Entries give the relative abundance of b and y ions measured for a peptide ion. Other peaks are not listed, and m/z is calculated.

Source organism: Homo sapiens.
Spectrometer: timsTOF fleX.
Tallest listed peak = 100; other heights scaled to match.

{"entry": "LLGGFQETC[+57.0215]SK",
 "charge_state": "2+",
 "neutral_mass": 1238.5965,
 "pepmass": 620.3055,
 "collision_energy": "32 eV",
 "peak_mz": [745.3879, 899.3928, 956.4142, 1013.4357, 1126.5198],
 "RelativeIntensity": [18, 16, 49, 100, 25],
 "annotation": ["b7", "y7", "y8", "y9", "y10"]}

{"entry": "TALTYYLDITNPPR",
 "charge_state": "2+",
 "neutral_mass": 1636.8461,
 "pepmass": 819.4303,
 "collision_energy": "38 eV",
 "peak_mz": [826.4345, 925.5101, 941.4615, 1054.5455, 1088.5735, 1251.6368],
 "RelativeIntensity": [15, 100, 20, 18, 92, 94],
 "annotation": ["b7", "y8", "b8", "b9", "y9", "y10"]}

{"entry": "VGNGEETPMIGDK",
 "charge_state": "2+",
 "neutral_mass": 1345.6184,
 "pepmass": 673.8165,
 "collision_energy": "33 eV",
 "peak_mz": [890.4288, 915.3876, 1019.4714, 1028.4717, 1076.4928],
 "RelativeIntensity": [100, 30, 95, 70, 62],
 "annotation": ["y8", "b9", "y9", "b10", "y10"]}

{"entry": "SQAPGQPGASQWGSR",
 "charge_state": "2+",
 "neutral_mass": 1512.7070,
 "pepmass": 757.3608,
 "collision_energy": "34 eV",
 "peak_mz": [848.4009, 945.4537, 1009.4697, 1073.5123, 1227.5865],
 "RelativeIntensity": [49, 100, 23, 29, 26],
 "annotation": ["y8", "y9", "b11", "y10", "y12"]}

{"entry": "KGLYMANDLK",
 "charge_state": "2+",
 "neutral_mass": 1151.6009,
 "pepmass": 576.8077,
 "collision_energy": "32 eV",
 "peak_mz": [778.3916, 854.4077, 893.4186, 967.4918, 1006.5026, 1024.5132],
 "RelativeIntensity": [66, 34, 18, 50, 100, 88],
 "annotation": ["b7", "y7", "b8", "y8", "b9", "y9"]}

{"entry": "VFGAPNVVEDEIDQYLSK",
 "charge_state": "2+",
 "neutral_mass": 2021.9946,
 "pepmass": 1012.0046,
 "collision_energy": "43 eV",
 "peak_mz": [913.4778, 995.5044, 1028.5048, 1110.5314, 1157.5474, 1239.5740, 1338.6423],
 "RelativeIntensity": [69, 77, 74, 95, 85, 100, 36],
 "annotation": ["b9", "y8", "b10", "y9", "b11", "y10", "y11"]}

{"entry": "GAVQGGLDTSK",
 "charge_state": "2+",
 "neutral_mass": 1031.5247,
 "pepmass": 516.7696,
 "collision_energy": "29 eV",
 "peak_mz": [799.3945, 805.4050, 886.4265, 904.4734, 975.5106],
 "RelativeIntensity": [20, 10, 26, 100, 13],
 "annotation": ["b9", "y8", "b10", "y9", "y10"]}